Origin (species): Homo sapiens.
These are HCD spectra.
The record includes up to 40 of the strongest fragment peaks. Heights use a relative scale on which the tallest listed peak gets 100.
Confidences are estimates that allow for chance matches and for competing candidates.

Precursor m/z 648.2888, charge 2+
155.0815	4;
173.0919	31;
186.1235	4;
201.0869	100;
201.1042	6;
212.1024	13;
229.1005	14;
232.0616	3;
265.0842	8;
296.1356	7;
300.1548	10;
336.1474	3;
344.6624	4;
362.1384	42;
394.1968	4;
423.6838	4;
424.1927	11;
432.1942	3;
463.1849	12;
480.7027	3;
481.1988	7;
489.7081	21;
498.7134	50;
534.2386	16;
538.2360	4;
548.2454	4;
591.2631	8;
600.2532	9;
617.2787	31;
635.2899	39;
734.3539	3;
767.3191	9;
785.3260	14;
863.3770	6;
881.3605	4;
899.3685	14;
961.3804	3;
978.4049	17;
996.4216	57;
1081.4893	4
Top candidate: AEVPNGAGHTPMD
Match probability: 99%
Chemical formula: C53H82N16O20S | Mass error: +1.4 ppm | Matched intensity: 74% | Protein: Ankyrin repeat and SOCS box protein 16 (ASB16, Q96NS5) | Position in protein: 310-322 | Order not shown by the fragments: A1-E2, G6-H9, M12-D13
Fragment ions:
265.0842  y(2)
362.1384  y(3)
463.1849  y(4)
785.3260  y(8)
899.3685  y(9)
996.4216  y(10)
498.7134  y(10) 2+
548.2454  y(11) 2+
201.0869  b(2)
300.1548  b(3)
767.3191  y(8)-H2O
881.3605  y(9)-H2O
978.4049  y(10)-H2O
489.7081  y(10)-H2O 2+
173.0919  a(2)
201.1042  internal PM-CO
212.1024  internal PN
229.1005  internal PM
296.1356  internal GHT
534.2386  internal PNGAGH